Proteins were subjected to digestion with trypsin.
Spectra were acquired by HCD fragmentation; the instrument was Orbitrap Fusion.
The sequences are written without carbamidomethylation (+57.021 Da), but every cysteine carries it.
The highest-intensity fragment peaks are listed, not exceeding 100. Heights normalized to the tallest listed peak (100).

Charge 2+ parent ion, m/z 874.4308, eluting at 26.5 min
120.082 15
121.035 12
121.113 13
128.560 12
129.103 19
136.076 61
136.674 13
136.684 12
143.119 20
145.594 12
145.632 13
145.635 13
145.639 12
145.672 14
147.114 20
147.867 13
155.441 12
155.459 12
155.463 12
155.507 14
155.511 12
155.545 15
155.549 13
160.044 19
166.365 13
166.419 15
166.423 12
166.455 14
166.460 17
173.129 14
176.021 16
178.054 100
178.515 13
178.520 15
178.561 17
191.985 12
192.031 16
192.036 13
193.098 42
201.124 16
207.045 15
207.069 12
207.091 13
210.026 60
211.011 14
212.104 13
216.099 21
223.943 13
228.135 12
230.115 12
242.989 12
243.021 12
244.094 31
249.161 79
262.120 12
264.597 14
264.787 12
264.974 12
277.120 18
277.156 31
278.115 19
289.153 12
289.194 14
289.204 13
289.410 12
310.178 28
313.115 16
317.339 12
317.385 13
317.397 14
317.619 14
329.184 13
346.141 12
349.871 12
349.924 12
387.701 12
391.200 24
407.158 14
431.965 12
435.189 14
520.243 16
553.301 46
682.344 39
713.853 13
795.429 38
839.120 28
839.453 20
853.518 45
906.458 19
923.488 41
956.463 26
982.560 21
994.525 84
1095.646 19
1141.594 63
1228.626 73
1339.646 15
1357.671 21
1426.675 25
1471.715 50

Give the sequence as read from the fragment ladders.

Precursor record: m/z 874.4308 | charge 2+ | neutral mass 1746.847 Da.

Reading from the C-terminal end, the y series starts at water plus a proton (19.018):
y1 147.114: +128.096 = K
y2 310.178: +163.064 = Y
y? 553.301: +243.123 = tentatively D + K, or R + S, order unknown
y? 682.344: +129.043 = E
y? 795.429: +113.085 = L/I
y? 923.488: +128.059 = Q
y? 994.525: +71.037 = A
y? 1141.594: +147.069 = F
y? 1228.626: +87.032 = S
y? 1357.671: +129.045 = E
y? 1471.715: +114.044 = N
Last y ion to whole peptide (MH+): 276.14 = tentatively L/I + Y, order unknown

We read the b series from the N-terminus, starting from a proton (1.007):
b2 277.156: +276.149 = tentatively L/I + Y, order unknown
b3 391.200: +114.044 = N
b4 520.243: +129.043 = E

Partial sequence: [276.149]NESFAQLE[243.123]YK. Leu and Ile weigh the same, so both are written L.

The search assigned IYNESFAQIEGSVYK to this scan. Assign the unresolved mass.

276.149 Da is IY, whose residues add up to 276.147.
243.123 Da is GSV, whose residues add up to 243.122.
The peptide's calculated mass is 1746.846 Da.

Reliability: firm, 99%
Peak labels: [(994.525, "y9"), (249.161, "a2"), (1228.626, "y11"), (1141.594, "y10"), (136.076, "imm. Y"), (1471.715, "y13"), (553.301, "y5"), (923.488, "y8"), (682.344, "y6"), (795.429, "y7"), (277.156, "b2"), (310.178, "y2"), (391.200, "b3"), (1357.671, "y12"), (147.114, "y1"), (129.103, "y1-H2O"), (906.458, "y8-NH3"), (520.243, "b4"), (120.082, "imm. F"), (435.189, "internal ESFA"), (407.158, "internal YNE")]